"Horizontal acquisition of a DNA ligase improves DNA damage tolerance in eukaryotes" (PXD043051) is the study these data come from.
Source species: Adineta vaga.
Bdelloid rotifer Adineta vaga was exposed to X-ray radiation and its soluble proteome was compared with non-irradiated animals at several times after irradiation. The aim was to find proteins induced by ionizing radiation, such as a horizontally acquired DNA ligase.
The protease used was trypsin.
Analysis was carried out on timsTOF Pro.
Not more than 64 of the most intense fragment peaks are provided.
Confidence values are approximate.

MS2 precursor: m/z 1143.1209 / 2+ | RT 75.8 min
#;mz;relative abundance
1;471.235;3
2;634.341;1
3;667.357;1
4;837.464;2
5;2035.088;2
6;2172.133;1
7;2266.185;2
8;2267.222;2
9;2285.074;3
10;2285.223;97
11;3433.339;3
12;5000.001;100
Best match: IHGYPVGILGNNGVLFSESALK (probable, 90%)
Modifications: none; Precursor mass error: +2.5 ppm; Intensity explained: 49%; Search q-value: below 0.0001; Measured neutral mass: 2284.227 Da; Residues whose order the peaks leave open: G3-Y4, P5-V6, G7-I8, L9-F16, S17-K22
Identified fragments:
ion	m/z
b4	471.24
y6	634.34
b6	667.36
b8	837.46
y20	2035.09
y21	2172.13
p	2285.22